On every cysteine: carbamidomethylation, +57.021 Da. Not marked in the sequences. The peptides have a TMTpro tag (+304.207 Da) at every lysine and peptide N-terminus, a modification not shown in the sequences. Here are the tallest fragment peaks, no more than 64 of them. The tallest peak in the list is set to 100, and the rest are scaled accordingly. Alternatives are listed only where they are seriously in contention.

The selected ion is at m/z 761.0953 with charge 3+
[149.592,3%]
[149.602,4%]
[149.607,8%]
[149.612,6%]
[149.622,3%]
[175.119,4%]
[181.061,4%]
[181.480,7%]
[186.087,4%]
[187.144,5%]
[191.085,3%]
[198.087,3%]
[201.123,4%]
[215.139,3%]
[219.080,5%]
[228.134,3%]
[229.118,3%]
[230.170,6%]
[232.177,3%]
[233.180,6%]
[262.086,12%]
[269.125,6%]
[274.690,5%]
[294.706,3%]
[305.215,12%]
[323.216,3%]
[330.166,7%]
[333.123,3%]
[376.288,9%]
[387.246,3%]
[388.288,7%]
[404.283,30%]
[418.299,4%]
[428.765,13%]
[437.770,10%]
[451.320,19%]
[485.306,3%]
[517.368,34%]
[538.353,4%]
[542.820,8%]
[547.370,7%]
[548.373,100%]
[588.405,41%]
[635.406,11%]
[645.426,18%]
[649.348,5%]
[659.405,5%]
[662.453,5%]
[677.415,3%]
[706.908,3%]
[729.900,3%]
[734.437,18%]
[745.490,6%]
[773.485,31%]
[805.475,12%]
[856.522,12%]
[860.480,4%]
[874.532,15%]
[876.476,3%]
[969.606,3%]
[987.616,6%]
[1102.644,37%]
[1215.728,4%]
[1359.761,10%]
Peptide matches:
- VLAGQTLDINM(+15.99)AGEPK	99%
Formula: C87[13C]14H171N21[15N]4O31S | Error: -0.2 ppm | Backbone bonds with an ion: 14 of 15 | Order taken from the database: N10-M11
Explained peaks: y1 at 451.320, y2 at 548.373, y2++ at 274.690, y3 at 677.415, y4 at 734.437, y5 at 805.475, b1 at 404.283, b2 at 517.368, b3 at 588.405, b4 at 645.426, b5 at 773.485, b6 at 874.532, b7 at 987.616, b8 at 1102.644, b9 at 1215.728, y3-H2O at 659.405, b6-H2O at 856.522, b7-H2O at 969.606, a1 at 376.288, a5 at 745.490, int GQ at 186.087, int TL-CO at 187.144, int M(+15.99)A-CO at 191.085, int LD-CO at 201.123, int TL at 215.139, int M(+15.99)A at 219.080, int IN at 228.134, int LD at 229.118, int NM(+15.99) at 262.086, int TLD at 330.166, int NM(+15.99)A at 333.123, whole tag at 305.215

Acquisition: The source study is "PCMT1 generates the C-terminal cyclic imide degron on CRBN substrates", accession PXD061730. The study's record names Homo sapiens and Mus musculus. Sample details: run type: fraction series; material: hippocampus; tmt channels: wild type and Crbn knockout mice (4 each); fraction: 14. The digestion used trypsin. Data were collected with HCD fragmentation on Orbitrap Eclipse.